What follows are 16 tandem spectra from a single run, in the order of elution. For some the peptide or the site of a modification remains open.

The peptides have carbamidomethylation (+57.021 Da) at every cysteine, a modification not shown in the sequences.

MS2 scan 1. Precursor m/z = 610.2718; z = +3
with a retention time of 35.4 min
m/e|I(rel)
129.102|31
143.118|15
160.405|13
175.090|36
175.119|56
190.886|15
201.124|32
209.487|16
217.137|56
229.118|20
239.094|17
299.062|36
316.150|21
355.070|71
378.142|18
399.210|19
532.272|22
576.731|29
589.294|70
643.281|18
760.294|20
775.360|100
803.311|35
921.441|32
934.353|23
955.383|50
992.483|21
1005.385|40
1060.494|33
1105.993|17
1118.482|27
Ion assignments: y_1 at 175.119; y_4 at 532.272; y_5 at 589.294; y_7 at 775.360; y_10 at 1060.494; b_8 at 955.383; a_2 at 217.137
Sequences that fit: {"MLEEHEGEVGEGVEER": "90%"}
Modified residues: none; Monoisotopic mass: 1827.7945 Da

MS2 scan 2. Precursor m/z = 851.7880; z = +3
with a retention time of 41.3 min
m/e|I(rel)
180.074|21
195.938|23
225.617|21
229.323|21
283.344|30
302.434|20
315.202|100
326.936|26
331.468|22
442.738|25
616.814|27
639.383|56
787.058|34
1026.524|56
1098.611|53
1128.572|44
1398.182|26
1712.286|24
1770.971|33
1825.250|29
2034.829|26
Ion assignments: y_3 at 315.202; y_6 at 639.383; y_10 at 1026.524; b_11 at 1098.611
Sequences that fit: {"KKPSEGVTLTGISQTGSDQPVQPAK": "60%"}

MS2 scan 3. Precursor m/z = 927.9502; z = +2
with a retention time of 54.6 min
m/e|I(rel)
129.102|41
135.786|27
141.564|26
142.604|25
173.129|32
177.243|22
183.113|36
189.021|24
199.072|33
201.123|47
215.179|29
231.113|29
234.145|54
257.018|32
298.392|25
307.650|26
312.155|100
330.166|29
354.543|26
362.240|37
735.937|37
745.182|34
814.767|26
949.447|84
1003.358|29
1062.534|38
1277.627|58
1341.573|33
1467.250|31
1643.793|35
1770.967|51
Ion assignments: y_2 at 234.145; y_3 at 362.240; y_8 at 949.447; y_9 at 1062.534; y_11 at 1277.627; b_2 at 201.123; b_3 at 330.166; y_1-H2O at 129.102; b_2-H2O at 183.113; b_3-H2O at 312.155; a_2 at 173.129
Sequences that fit: {"ISEFTTNLAEEEEKSK": "90%"}
Modified residues: none; Monoisotopic mass: 1853.8895 Da

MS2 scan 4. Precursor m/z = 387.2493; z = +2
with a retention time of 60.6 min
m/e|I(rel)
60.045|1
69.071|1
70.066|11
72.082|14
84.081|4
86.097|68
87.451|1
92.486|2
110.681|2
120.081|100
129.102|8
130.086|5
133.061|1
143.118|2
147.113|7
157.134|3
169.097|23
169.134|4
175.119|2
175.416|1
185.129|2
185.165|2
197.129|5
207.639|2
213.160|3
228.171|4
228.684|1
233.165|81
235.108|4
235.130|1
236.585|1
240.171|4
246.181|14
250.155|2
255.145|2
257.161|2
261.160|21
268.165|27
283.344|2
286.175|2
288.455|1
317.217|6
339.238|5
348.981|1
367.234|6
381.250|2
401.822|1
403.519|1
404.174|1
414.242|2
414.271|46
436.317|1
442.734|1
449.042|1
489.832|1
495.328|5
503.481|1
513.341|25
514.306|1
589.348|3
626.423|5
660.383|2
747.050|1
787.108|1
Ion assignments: y_1 at 147.113; y_2 at 246.181; y_3 at 317.217; y_4 at 414.271; y_4^2 at 207.639; y_5 at 513.341; y_6 at 626.423; b_2 at 261.160; y_1-H2O at 129.102; y_1-NH3 at 130.086; y_2-H2O at 228.171; a_2 at 233.165; internal PA at 169.097; internal VP-CO at 169.134; internal IV-CO at 185.165; internal VP at 197.129; internal IV at 213.160; internal VPA at 268.165; internal VPAV at 367.234; internal IVPA at 381.250; imm P at 70.066; imm V at 72.082; imm K-NH3 at 84.081; imm L/I at 86.097; imm F at 120.081
Sequences that fit: {"FIVPAVK": "99%"}
Modified residues: none; Monoisotopic mass: 772.4847 Da

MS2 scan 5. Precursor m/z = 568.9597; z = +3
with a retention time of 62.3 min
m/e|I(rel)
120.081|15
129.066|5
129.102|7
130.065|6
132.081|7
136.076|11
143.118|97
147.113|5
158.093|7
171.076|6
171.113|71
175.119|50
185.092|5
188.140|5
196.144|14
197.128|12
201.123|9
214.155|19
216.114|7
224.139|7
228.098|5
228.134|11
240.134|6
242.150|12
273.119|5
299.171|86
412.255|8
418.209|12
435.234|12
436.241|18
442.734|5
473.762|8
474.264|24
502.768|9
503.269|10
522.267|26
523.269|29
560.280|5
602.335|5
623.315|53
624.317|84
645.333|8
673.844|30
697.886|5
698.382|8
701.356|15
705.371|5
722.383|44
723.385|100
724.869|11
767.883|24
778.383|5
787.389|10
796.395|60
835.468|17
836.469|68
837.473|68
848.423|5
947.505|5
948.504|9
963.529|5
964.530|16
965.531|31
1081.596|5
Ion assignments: y_1 at 175.119; y_8 at 848.423; y_10^2 at 560.280; y_12^2 at 645.333; y_13^2 at 673.844; y_15^2 at 767.883; y_16^2 at 796.395; b_2 at 171.113; b_13^2 at 623.315; y_1-NH3 at 158.093; y_2-NH3 at 273.119; y_16-H2O^2 at 787.389; b_3-H2O at 240.134; a_2 at 143.118; internal GGL at 228.134; imm F at 120.081
Sequences that fit: {"IGSTGGLDRFPSGGLDR": "99%"}
Modified residues: none; Monoisotopic mass: 1703.8591 Da

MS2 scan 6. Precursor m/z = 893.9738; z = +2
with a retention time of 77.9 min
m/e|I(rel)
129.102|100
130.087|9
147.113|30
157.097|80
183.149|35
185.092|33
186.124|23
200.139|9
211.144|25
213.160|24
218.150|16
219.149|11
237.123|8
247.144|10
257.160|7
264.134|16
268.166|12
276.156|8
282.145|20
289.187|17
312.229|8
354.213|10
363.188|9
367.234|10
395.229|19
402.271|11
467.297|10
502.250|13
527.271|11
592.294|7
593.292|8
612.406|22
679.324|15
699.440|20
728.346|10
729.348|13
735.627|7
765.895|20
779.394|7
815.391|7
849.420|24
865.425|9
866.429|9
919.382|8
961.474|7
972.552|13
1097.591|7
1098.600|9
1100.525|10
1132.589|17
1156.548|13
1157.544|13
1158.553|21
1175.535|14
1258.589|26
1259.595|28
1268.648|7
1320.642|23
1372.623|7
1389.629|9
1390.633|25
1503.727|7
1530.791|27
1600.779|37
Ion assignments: y_1 at 147.113; y_2 at 218.150; y_3 at 289.187; y_4 at 402.271; y_6 at 612.406; y_7 at 699.440; y_9 at 972.552; y_10 at 1132.589; y_12 at 1320.642; y_14 at 1530.791; y_14^2 at 765.895; b_3 at 257.160; b_4 at 354.213; b_5 at 467.297; b_8 at 815.391; b_11 at 1175.535; y_1-H2O at 129.102; y_1-NH3 at 130.087; y_2-H2O at 200.139; internal PLG at 268.166
Sequences that fit: {"AGKPLGMCCISPILAAK": "99%"}
Modified residues: only the fixed ones; Monoisotopic mass: 1785.9304 Da

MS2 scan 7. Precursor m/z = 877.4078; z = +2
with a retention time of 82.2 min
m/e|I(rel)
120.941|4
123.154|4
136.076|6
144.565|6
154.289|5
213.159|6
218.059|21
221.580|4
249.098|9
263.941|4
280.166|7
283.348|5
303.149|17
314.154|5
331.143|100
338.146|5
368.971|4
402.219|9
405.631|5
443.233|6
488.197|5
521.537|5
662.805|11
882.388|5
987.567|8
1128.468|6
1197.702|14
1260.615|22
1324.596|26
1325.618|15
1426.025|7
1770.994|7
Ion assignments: y_7 at 882.388; y_9 at 1128.468; y_11 at 1324.596; y_11^2 at 662.805; b_2 at 218.059; b_3 at 331.143; y_11-CH4SO at 1260.615; a_3 at 303.149; internal LV at 213.159; internal VPVM(ox) at 443.233; imm Y at 136.076
Sequences that fit: {"CGLVPVM(ox)VEQYDEAK": "90%"}
Modified residues: oxidation on M7; Monoisotopic mass: 1752.8063 Da

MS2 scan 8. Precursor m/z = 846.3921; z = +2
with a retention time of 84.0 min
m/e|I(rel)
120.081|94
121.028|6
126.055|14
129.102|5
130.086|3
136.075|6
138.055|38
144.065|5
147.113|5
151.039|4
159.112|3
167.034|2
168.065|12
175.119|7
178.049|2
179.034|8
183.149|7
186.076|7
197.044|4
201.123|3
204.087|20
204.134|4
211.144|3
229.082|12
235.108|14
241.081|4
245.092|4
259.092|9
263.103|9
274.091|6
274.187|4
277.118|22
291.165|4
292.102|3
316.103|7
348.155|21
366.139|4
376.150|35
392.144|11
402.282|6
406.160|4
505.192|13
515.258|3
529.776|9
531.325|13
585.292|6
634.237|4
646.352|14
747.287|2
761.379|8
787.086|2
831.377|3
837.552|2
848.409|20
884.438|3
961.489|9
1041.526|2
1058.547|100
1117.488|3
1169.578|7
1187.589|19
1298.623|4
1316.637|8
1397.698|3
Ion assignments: y_1 at 175.119; y_2 at 274.187; y_3 at 402.282; y_4 at 531.325; y_5 at 646.352; y_6 at 761.379; y_7 at 848.409; y_8 at 961.489; y_9 at 1058.547; y_9^2 at 529.776; y_10 at 1187.589; y_11 at 1316.637; b_2 at 229.082; b_3 at 376.150; b_4 at 505.192; b_5 at 634.237; y_7-NH3 at 831.377; y_9-NH3 at 1041.526; y_10-H2O at 1169.578; y_10-H2O^2 at 585.292; y_11-H2O at 1298.623; a_3 at 348.155; internal PL-CO at 183.149; internal LS at 201.123; internal PL at 211.144; internal DF-CO at 235.108; internal EE-H2O at 241.081; internal EE at 259.092; internal DF at 263.103; internal FE at 277.118; internal DFE at 392.144; internal FEE at 406.160; imm F at 120.081
Sequences that fit: {"(ac)-ADFEEPLSDDEKVR": "99%"}
Modified residues: acetylation on the N-terminus; Monoisotopic mass: 1690.7686 Da

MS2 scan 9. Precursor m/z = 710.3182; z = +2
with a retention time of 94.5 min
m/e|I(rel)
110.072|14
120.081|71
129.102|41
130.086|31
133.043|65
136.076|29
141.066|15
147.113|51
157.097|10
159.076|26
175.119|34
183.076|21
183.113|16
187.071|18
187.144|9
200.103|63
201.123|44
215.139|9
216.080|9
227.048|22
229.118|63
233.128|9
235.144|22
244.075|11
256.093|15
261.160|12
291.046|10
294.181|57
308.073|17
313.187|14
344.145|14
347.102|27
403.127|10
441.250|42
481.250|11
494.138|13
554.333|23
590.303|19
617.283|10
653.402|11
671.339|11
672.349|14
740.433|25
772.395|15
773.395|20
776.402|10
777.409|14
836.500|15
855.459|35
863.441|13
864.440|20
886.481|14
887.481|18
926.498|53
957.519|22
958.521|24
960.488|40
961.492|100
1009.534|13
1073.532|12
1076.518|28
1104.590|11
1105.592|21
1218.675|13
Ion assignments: y_1 at 147.113; y_2 at 294.181; y_3 at 441.250; y_4 at 554.333; y_5 at 653.402; y_6 at 740.433; y_7 at 855.459; y_8 at 926.498; y_9 at 1073.532; y_10^2 at 617.283; b_2 at 187.071; b_3 at 347.102; b_4 at 494.138; y_1-H2O at 129.102; y_1-NH3 at 130.086; y_9-CH4SO at 1009.534; a_2 at 159.076; imm F at 120.081; imm C(cam) at 133.043
Sequences that fit: {"GECM(ox)ADSVLFFK": "99%"}
Modified residues: oxidation on M4; Monoisotopic mass: 1418.6210 Da
Probably mixed in: LDIDPSSVTWQR/2 at m/z 708.86, with y_1 at 175.119; b_2 at 229.118; y_4 at 590.303; y_6 at 776.402; y_7 at 863.441; y_8 at 960.488

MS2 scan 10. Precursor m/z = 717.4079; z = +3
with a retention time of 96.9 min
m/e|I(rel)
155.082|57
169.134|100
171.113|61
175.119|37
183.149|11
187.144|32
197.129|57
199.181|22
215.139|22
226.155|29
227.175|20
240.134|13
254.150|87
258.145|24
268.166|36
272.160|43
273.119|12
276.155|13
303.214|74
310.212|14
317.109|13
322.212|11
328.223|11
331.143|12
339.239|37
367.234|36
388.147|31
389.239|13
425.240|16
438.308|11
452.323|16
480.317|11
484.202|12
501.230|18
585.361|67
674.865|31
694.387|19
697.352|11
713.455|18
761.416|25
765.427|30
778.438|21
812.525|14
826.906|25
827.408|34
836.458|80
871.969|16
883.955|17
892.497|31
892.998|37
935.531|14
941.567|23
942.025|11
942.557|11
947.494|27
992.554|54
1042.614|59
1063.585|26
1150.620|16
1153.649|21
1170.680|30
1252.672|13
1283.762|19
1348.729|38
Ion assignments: y_2 at 276.155; y_3 at 389.239; y_5 at 585.361; y_6 at 713.455; y_7 at 812.525; y_8 at 941.567; y_9 at 1042.614; y_10 at 1170.680; y_11 at 1283.762; y_14^2 at 778.438; y_16^2 at 892.497; y_17^2 at 942.025; b_2 at 171.113; b_3 at 268.166; b_4 at 367.234; b_5 at 480.317; y_2-H2O at 258.145; y_10-NH3 at 1153.649; a_4 at 339.239; a_5 at 452.323; internal GPV at 254.150; internal SNA at 273.119; internal PVL at 310.212; internal DSN at 317.109; internal DSNA at 388.147; internal PVLD at 425.240; internal KPVL at 438.308; y_16^2 M+1 at 892.998
Sequences that fit: {"IGPVLDSNALQTEVKPVLEK": "99%"}
Modified residues: none; Monoisotopic mass: 2149.1994 Da

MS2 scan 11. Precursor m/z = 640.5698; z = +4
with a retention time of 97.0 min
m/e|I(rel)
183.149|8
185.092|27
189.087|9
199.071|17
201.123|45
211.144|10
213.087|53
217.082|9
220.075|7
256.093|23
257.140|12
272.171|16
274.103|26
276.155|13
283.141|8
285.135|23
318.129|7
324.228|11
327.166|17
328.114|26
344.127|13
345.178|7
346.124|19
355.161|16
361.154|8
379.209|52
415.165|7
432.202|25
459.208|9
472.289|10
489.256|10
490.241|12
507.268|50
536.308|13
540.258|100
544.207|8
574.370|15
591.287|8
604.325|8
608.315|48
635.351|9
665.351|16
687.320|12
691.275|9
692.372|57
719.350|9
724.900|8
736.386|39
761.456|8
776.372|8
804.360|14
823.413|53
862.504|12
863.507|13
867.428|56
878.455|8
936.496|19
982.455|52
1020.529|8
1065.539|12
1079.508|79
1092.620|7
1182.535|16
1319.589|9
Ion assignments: y_3 at 379.209; y_4 at 507.268; y_5 at 608.315; y_11 at 1182.535; y_12 at 1319.589; y_16^2 at 878.455; y_18^2 at 1020.529; b_3 at 274.103; b_7 at 804.360; y_4-H2O at 489.256; y_4-NH3 at 490.241; y_5-NH3 at 591.287; y_6-NH3 at 719.350; b_3-H2O at 256.093; b_4-H2O at 355.161; a_7 at 776.372; internal PLL at 324.228; internal FFH at 432.202; internal PLLIH at 574.370
Sequences that fit: {"GDTVFFHPLLIHGSGMNQTQGFR": "90%"}
Modified residues: none; Monoisotopic mass: 2558.2489 Da

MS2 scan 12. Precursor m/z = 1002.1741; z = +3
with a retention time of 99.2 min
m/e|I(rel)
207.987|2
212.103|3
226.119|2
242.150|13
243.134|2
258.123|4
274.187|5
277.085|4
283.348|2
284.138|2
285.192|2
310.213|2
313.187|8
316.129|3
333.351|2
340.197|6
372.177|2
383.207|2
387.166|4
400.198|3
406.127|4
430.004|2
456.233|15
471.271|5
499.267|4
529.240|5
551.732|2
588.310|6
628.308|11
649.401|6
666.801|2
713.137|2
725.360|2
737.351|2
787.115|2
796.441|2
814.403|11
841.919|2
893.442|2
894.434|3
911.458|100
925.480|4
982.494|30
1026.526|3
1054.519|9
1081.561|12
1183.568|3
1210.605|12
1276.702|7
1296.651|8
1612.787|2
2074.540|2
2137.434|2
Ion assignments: y_2 at 274.187; y_5 at 588.310; y_7 at 814.403; y_8 at 911.458; y_8^2 at 456.233; y_9 at 982.494; y_10 at 1081.561; y_11 at 1210.605; b_3 at 242.150; b_4 at 313.187; b_5 at 499.267; b_6 at 628.308; b_7 at 725.360; b_12 at 1276.702; y_8-H2O at 893.442; y_8-NH3 at 894.434; a_4 at 285.192; a_5 at 471.271; internal PN at 212.103; internal EI at 243.134; internal AW at 258.123; internal M(ox)E at 277.085; internal PLV at 310.213; internal WE at 316.129; internal PNK at 340.197; internal EEI at 372.177; internal AWE at 387.166; internal M(ox)EE at 406.127; internal PNKPLV at 649.401
Sequences that fit: {"AAVAWEPNKPLVM(ox)EEIEVAPPEANEVR": "99%"}
Modified residues: oxidation on M13; Monoisotopic mass: 3003.5012 Da

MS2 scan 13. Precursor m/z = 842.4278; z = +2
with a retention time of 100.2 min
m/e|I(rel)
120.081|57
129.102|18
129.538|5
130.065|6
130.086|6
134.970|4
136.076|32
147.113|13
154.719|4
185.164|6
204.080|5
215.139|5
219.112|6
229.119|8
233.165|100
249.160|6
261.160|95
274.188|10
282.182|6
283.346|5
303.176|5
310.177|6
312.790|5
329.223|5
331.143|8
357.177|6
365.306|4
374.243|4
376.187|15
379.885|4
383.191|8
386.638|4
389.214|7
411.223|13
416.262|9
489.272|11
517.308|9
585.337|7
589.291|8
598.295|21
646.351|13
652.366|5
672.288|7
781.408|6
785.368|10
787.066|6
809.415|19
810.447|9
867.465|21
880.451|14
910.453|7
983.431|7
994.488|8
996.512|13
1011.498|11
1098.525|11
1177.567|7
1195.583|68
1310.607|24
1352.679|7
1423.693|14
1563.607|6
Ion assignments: y_1 at 147.113; y_2 at 310.177; y_3 at 411.223; y_5 at 652.366; y_6 at 781.408; y_7 at 910.453; y_8 at 1011.498; y_9 at 1098.525; y_10 at 1195.583; y_10^2 at 598.295; y_11 at 1310.607; y_12 at 1423.693; b_2 at 261.160; b_3 at 374.243; b_4 at 489.272; y_1-H2O at 129.102; y_1-NH3 at 130.086; y_10-H2O at 1177.567; y_10-H2O^2 at 589.291; a_2 at 233.165; internal LT at 215.139; internal ID at 229.119; internal FID at 376.187; imm F at 120.081; imm Y at 136.076
Sequences that fit: {"LFIDPSTEEQLTYK": "99%"}
Modified residues: none; Monoisotopic mass: 1682.8403 Da

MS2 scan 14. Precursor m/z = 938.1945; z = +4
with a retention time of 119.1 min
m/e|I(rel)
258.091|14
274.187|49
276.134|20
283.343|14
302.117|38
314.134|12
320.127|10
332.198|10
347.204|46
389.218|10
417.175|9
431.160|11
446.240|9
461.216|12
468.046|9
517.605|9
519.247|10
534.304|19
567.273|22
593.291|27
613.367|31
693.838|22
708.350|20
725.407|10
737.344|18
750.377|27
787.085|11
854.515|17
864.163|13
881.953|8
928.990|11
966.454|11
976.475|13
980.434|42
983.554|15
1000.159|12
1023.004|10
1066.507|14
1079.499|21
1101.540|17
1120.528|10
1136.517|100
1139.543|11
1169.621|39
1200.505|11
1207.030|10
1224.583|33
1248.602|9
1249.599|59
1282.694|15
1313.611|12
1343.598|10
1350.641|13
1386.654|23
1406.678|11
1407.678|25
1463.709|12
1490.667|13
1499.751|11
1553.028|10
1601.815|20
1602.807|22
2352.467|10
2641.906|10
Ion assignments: y_3 at 347.204; y_7 at 737.344; y_9 at 980.434; y_10 at 1079.499; y_11 at 1136.517; y_12 at 1249.599; y_13 at 1386.654; y_13^2 at 693.838; y_14 at 1499.751; y_14^2 at 750.377; y_22^2 at 1224.583; y_26^2 at 1406.678; b_3 at 320.127; b_3-H2O at 302.117; b_4-H2O at 431.160; internal GFA at 276.134; internal FAL at 332.198; internal GFAL at 389.218
Sequences that fit: {"MSTETGFALLGGHPCFLTSQDIHLGVNESSTDTAR": "90%"}
Modified residues: only the fixed ones; Monoisotopic mass: 3748.7461 Da

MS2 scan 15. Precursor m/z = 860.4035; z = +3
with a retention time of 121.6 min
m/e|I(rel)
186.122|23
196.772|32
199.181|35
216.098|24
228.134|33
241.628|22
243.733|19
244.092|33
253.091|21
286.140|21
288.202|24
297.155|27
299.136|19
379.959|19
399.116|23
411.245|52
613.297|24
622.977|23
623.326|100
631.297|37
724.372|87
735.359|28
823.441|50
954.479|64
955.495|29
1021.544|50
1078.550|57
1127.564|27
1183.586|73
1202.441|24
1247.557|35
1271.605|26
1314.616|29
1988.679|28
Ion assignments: y_3 at 411.245; y_5 at 623.326; y_6 at 724.372; y_7 at 823.441; y_8 at 954.479; y_11 at 1183.586; y_12 at 1314.616; b_3 at 228.134; b_12-H2O at 1247.557; internal SQ at 216.098; internal DH at 253.091
Sequences that fit: {"GLGFSSSSQWDLMGTAMVTPDHVR": "90%"}
Modified residues: none; Monoisotopic mass: 2578.1944 Da

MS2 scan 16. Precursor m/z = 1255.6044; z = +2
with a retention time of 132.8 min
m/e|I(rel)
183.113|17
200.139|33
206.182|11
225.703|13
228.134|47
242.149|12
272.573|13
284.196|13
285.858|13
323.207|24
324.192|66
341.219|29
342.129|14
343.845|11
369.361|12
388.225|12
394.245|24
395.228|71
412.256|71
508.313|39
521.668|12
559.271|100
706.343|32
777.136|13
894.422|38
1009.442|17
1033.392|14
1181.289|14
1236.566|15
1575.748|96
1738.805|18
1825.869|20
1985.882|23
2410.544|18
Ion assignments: y_5 at 559.271; y_6 at 706.343; y_8 at 894.422; y_9 at 1009.442; y_11 at 1236.566; y_14 at 1575.748; y_15 at 1738.805; y_16 at 1825.869; y_17 at 1985.882; b_2 at 228.134; b_3 at 341.219; b_4 at 412.256; b_3-H2O at 323.207; b_3-NH3 at 324.192; b_4-H2O at 394.245; b_4-NH3 at 395.228; b_5-NH3 at 508.313; a_2 at 200.139; internal VLA at 284.196; internal PED at 342.129
Sequences that fit: {"QVLALCSYPELLNDSTFPEDAK": "99%"}
Modified residues: only the fixed ones; Monoisotopic mass: 2509.2047 Da

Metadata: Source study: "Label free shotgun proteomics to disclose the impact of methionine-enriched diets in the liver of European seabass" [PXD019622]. The sample material stems from Dicentrarchus labrax. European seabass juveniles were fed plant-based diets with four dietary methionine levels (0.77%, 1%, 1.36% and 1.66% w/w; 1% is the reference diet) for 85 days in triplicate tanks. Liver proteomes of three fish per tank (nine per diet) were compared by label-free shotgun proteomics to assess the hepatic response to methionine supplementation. Conditions of this sample: material: liver; time: 85 days of feeding. Digestion of the proteins employed trypsin. MS used: Q Exactive.